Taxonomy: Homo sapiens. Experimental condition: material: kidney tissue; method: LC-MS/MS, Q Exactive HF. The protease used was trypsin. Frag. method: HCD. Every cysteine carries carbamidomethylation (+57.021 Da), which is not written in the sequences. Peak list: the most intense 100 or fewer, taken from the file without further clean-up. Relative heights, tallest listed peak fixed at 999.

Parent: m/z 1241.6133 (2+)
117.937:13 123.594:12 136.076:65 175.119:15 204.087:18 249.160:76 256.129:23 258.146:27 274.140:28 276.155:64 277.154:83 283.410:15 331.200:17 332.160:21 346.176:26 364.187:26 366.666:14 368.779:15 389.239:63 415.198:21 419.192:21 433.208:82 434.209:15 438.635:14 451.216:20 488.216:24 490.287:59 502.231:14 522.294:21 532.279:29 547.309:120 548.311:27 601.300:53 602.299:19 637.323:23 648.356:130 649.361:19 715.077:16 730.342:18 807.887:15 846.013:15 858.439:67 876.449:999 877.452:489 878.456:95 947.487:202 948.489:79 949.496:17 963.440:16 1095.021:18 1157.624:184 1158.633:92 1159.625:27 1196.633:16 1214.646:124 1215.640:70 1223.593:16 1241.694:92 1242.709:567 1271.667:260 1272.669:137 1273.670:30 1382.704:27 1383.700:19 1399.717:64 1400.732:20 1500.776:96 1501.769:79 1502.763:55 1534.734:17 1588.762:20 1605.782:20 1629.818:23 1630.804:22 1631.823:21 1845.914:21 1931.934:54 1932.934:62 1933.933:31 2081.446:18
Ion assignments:
  136.076 Imm-Y
  249.160 a(2)
  256.129 SSV-18 internal
  258.146 y(2)-18
  274.140 SSV internal
  276.155 y(2)
  277.154 b(2)
  346.176 b(3)-18
  364.187 b(3)
  389.239 y(3)
  433.208 b(4)-18
  434.209 b(4)-18 iso1
  451.216 b(4)
  488.216 PMTGT internal
  490.287 y(4)
  532.279 b(5)-18
  547.309 y(5)
  548.311 y(5) iso1
  601.300 PMTGTI internal
  602.299 PMTGTI internal iso1
  637.323 b(6)
  648.356 y(6)
  649.361 y(6) iso1
  858.439 y(8)-18
  876.449 y(8)
  877.452 y(8) iso1
  878.456 y(8) iso2
  947.487 y(9)
  948.489 y(9) iso1
  949.496 y(9) iso2
  963.440 b(9)-18
  1157.624 y(11)
  1158.633 y(11) iso1
  1196.633 y(12)-18
  1214.646 y(12)
  1215.640 y(12) iso1
  1271.667 y(13)
  1272.669 y(13) iso1
  1273.670 y(13) iso2
  1382.704 y(14)-17
  1383.700 y(14)-17 iso1
  1399.717 y(14)
  1500.776 y(15)
  1501.769 y(15) iso1
  1502.763 y(15) iso2
  1534.734 b(15)
  1588.762 b(16)-17
  1605.782 b(16)
  1629.818 y(16)
  1931.934 y(19)
  1932.934 y(19) iso1
  1933.933 y(19) iso2
Likeliest peptide: YLSSVSSQETQGGPLAPMTGTIEK with an M+1 precursor
Est. probability: 90%
Modified residues: none | Monoisotopic mass: 2480.2105 Da | Matched intensity: 80% | Bonds covered: 18 of 23 | Source protein: Methylcrotonoyl-CoA carboxylase subunit alpha, mitochondrial (MCCC1, Q96RQ3) | Protein positions: 636-659